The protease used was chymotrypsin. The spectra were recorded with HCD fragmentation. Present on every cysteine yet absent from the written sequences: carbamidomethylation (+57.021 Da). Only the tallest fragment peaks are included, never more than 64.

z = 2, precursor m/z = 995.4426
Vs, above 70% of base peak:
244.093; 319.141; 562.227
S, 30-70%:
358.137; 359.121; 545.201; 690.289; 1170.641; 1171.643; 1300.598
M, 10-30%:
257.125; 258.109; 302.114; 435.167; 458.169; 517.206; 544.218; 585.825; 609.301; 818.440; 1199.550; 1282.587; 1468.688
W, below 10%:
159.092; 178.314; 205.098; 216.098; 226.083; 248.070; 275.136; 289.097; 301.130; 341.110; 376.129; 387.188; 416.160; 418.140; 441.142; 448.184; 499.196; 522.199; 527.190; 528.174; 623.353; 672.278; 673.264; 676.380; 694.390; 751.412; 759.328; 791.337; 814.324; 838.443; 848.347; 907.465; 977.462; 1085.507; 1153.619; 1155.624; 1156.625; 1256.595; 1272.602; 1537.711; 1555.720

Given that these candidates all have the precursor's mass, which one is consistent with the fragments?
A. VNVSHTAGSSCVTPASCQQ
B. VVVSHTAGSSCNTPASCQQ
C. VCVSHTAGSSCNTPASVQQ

Option B: VVVSHTAGSSCNTPASCQQ.

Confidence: 99%
Annotation: y2 at 275.136, y3 at 435.167, y4 at 522.199, y6 at 690.289, y7 at 791.337, b6 at 623.353, b7 at 694.390, b8 at 751.412, b9 at 838.443, b11 at 1085.507, b12 at 1199.550, b13 at 1300.598, b15 at 1468.688, b16 at 1555.720, y2-H2O at 257.125, y2-NH3 at 258.109, y3-NH3 at 418.140, y6-H2O at 672.278, y6-NH3 at 673.264, b7-H2O at 676.380, b10-H2O at 907.465, b13-H2O at 1282.587, b16-H2O at 1537.711, a13 at 1272.602, AGS internal at 216.098, CNT internal at 376.129, PASC internal at 416.160, PASCQ internal at 544.218